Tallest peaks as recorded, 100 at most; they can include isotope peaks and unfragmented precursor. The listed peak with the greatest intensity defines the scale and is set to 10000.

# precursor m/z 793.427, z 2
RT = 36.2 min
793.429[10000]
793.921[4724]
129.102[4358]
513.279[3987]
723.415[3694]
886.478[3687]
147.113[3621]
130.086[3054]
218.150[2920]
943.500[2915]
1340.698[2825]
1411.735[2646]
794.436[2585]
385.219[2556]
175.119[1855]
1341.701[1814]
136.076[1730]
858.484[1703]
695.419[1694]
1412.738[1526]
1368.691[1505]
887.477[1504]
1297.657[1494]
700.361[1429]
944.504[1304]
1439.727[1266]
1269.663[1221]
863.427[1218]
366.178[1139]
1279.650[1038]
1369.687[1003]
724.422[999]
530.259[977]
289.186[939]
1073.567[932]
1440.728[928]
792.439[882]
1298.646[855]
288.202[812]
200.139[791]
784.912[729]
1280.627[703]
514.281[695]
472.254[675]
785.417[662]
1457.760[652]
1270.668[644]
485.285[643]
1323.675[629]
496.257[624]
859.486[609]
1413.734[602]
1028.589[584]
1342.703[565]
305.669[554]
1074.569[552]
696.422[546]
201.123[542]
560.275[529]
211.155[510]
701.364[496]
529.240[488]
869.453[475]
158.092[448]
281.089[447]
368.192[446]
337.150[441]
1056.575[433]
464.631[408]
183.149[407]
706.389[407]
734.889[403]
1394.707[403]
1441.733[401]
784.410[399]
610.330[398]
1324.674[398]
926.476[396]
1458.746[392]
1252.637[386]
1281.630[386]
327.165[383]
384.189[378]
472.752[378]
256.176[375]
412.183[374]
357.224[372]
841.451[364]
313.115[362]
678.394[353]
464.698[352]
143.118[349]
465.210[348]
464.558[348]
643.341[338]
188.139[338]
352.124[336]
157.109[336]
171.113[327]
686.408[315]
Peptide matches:
#1 RVEQPLYGLD[Dehydrated]GSAAK: 55%
#2 RVEQPLYGLDGS[Dehydrated]AAK: 30%
From protein: Serine/threonine-protein kinase tousled-like 2 (TLK2, Q86UE8) | Observed mass: 1584.839 Da
Explained peaks for the leading candidate: y1 +K = 147.113; y2 +A = 218.150; y3 +A = 289.186; y6 +D[Dehydrated]GS = 530.259; y7 +L = 643.341; y8 +G = 700.361; y9 +Y = 863.427; y11 +PL = 1073.567; b2 +RV = 256.176; b3 +E = 385.219; b4 +Q = 513.279; b5 +P = 610.330; b6 +L = 723.415; b7 +Y = 886.478; b8 +G = 943.500; b8^2+ = 472.254; b9 +L = 1056.575; b12 +D[Dehydrated]GS = 1297.657; b13 +A = 1368.691; b14 +A = 1439.727; y1-18 = 129.102; y1-17 = 130.086; y2-18 = 200.139; y2-17 = 201.123; b3-17 = 368.192; b6-17 = 706.389; b7-17 = 869.453; b8-17 = 926.476; b12-18 = 1279.650; b12-17 = 1280.627; a3 = 357.224; a4 = 485.285; a6 = 695.419; a7 = 858.484; a9 = 1028.589; a12 = 1269.663; a13 = 1340.698; a14 = 1411.735; precursor-18^2+ = 784.410; precursor-17^2+ = 784.912; int(GL-28) = 143.118; int(GL) = 171.113; int(D[Dehydrated]GSA) = 313.115; immonium Y = 136.076; b8^2+ isotope = 472.752; b4 isotope = 514.281; a6 isotope = 696.422; y8 isotope = 701.364; b6 isotope = 724.422; precursor-17^2+ isotope = 785.417; a7 isotope = 859.486; b7 isotope = 887.477; b8 isotope = 944.504; y11 isotope = 1074.569; a12 isotope = 1270.668; b12-17 isotope = 1281.630; a13 isotope = 1341.701; a13 2nd isotope = 1342.703; b13 isotope = 1369.687; a14 isotope = 1412.738; a14 2nd isotope = 1413.734; b14 isotope = 1440.728; b14 2nd isotope = 1441.733

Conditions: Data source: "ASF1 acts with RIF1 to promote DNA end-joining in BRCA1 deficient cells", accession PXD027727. The sample originates from Homo sapiens. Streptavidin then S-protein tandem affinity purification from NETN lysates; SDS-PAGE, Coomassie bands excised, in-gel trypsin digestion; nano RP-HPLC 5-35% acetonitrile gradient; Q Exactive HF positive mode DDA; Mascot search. Experimental condition: strain: HEK293T; material: cells; genotype: overexpression of SFB-tagged ASF1B; treatment: bait: SFB-ASF1B; extract: tandem affinity purification. The proteins underwent trypsin digestion. Data were collected with HCD fragmentation on Q Exactive HF.